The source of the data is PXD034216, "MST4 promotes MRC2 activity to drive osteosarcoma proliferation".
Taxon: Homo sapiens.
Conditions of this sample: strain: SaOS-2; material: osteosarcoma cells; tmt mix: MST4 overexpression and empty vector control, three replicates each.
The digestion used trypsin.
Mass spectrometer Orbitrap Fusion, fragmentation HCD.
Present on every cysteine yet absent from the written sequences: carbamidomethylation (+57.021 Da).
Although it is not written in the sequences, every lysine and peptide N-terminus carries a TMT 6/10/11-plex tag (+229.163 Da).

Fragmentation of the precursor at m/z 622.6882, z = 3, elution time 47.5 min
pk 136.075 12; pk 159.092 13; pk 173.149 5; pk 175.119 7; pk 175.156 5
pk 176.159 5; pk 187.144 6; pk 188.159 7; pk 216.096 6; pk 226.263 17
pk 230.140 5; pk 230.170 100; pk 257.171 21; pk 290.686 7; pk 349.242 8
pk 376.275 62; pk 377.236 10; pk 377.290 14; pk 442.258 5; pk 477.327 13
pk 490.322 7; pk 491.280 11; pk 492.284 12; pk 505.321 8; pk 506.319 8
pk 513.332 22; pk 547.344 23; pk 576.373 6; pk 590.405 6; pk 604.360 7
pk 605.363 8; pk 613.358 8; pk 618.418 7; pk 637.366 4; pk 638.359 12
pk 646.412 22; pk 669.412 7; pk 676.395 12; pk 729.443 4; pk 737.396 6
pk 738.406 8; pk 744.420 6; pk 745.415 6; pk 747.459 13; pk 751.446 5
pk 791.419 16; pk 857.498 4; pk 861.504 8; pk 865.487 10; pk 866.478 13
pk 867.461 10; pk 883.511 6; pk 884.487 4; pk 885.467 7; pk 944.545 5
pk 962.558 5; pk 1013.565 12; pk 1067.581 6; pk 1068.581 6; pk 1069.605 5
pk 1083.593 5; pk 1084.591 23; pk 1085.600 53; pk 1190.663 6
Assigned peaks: 376.275 [y1 +K] | 513.332 [y2 +H] | 257.171 [y2^2] | 676.395 [y3 +Y] | 791.419 [y4 +D] | 745.415 [y11^2] | 377.236 [b1 +F] | 490.322 [b2 +L] | 547.344 [b3 +G] | 646.412 [b4 +V] | 747.459 [b5 +T] | 861.504 [b6 +N] | 962.558 [b7 +T] | 1190.663 [b9 +ID] | 729.443 [b5-18] | 944.545 [b7-18] | 349.242 [a1] | 618.418 [a4] | 136.075 [imm(Y)] | 230.170 [tag ion]
Putative peptide: FLGVTNTIDYHK (99%)
Calculated mass: 1865.0453 Da | Precursor mass error: -1.3 ppm | Share of listed intensity explained: 48% | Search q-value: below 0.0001 | From protein: Bifunctional heparan sulfate N-deacetylase/N-sulfotransferase 1 (NDST1, P52848) | Position in protein: 795-806